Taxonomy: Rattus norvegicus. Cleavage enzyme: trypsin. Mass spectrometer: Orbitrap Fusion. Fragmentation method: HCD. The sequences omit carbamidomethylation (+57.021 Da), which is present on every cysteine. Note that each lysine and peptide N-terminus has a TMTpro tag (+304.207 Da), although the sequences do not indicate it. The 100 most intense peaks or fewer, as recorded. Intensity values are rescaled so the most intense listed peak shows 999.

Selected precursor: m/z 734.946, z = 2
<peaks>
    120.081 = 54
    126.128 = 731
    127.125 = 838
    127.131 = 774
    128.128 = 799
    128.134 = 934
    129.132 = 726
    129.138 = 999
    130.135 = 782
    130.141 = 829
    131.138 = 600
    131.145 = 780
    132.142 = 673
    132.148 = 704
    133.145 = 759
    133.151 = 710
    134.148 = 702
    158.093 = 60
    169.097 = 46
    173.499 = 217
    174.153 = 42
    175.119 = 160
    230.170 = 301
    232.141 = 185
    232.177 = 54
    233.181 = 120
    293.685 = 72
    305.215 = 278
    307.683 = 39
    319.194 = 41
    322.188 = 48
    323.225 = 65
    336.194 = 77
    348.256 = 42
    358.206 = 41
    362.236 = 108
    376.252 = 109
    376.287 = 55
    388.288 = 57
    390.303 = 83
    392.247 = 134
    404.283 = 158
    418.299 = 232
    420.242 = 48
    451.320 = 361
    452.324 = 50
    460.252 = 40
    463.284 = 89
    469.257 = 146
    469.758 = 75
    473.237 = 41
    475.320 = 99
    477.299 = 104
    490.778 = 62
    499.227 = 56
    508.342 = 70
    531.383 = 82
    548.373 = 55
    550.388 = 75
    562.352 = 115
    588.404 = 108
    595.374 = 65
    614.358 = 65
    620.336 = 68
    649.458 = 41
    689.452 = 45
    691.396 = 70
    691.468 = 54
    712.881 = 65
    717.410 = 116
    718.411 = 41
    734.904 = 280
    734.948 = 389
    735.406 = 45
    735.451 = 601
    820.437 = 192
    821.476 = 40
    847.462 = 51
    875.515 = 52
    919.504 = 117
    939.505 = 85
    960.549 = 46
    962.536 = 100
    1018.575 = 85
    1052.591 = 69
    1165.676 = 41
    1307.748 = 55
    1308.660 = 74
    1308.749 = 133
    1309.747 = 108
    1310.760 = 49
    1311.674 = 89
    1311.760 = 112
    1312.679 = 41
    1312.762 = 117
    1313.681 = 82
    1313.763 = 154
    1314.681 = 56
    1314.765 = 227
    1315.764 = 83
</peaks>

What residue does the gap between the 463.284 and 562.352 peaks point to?
Spacing 99.068 -> valine (V), residue mass 99.068.

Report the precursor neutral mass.
1467.877 Da, the result of (m/z minus 1.00728) times 2.

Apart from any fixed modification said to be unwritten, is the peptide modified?
No modification to report.

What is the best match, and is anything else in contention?
SAVEEVVK, probability 99%

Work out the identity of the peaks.
| m/z | ion |
|---|---|
| 126.128 | reporter ion |
| 127.125 | reporter ion |
| 127.131 | reporter ion |
| 128.128 | reporter ion |
| 128.134 | reporter ion |
| 129.132 | reporter ion |
| 129.138 | reporter ion |
| 130.135 | reporter ion |
| 130.141 | reporter ion |
| 131.138 | reporter ion |
| 131.145 | reporter ion |
| 132.142 | reporter ion |
| 132.148 | reporter ion |
| 133.145 | reporter ion |
| 133.151 | reporter ion |
| 134.148 | reporter ion |
| 305.215 | whole tag |
| 392.247 | b1 |
| 451.320 | y1 |
| 452.324 | y1 M+1 |
| 463.284 | b2 |
| 550.388 | y2 |
| 562.352 | b3 |
| 649.458 | y3 |
| 691.396 | b4 |
| 734.948 | precursor(2+) |
| 735.451 | precursor(2+) M+1 |
| 820.437 | b5 |
| 919.504 | b6 |
| 1018.575 | b7 |

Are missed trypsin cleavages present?
Missed sites: 0.

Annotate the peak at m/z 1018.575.
The peak at m/z 1018.575 belongs to b7, i.e. the first 7 residues (SAVEEVV), charge 1+.

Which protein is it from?
E3 ubiquitin protein ligase (Rnf20, D3ZYQ9), residues 369 to 376 (shared; other genes: 1).

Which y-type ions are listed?
y1, y2 and y3.